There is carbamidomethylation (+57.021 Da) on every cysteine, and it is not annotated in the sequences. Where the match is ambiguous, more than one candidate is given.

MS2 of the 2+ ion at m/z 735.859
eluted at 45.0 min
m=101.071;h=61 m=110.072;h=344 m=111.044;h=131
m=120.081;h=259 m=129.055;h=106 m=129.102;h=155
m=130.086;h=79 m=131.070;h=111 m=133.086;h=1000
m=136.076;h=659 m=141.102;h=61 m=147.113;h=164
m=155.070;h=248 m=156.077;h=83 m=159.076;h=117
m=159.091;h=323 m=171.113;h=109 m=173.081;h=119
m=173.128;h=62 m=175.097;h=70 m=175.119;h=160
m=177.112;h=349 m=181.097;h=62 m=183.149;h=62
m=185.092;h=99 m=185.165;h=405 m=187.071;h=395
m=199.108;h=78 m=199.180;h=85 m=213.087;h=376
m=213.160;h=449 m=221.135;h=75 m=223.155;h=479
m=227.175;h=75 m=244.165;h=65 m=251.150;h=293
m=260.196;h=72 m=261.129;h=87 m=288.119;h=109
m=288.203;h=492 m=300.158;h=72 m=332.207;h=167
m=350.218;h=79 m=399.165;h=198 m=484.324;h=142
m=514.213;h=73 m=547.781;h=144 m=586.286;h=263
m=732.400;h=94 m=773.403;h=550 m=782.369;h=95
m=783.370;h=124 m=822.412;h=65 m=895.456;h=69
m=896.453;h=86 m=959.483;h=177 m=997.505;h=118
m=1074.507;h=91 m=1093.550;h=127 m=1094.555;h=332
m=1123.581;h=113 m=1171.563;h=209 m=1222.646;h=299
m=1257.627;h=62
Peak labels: 147.11 [y1 +K], 260.20 [y2 +L], 773.40 [y7], 959.48 [y8 +W], 1074.51 [y9 +D], 1171.56 [y10 +P], 586.29 [y10++], 187.07 [b2 +GE], 300.16 [b3 +L], 129.10 [y1-H2O], 130.09 [y1-NH3], 159.08 [a2], 399.17 [int PDW], 514.21 [int PSDDV], 159.09 [W immonium]
Possible sequences:
* GELPDWPSDDVLK	99%
Mods: none | Matched intensity: 24% | Cleavages seen: 7 of 12 | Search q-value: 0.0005 | Protein: UPF0725 protein At1g23960 (At1g23960, Q8RXM6) | Residues: 164-176 | Species: Arabidopsis thaliana | Residues whose order the peaks leave open: G1-E2, P7-V11

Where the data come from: Material from Arabidopsis thaliana was analysed. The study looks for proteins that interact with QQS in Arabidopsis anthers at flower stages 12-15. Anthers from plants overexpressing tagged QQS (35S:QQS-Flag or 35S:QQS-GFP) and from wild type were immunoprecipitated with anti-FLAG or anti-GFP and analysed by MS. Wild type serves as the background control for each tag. Sample conditions: material: anthers; time: flower stage 12-15; genotype: wild type; extract: anti-FLAG immunoprecipitation. The digest was prepared with trypsin. Instrument: LTQ (fragmentation by HCD).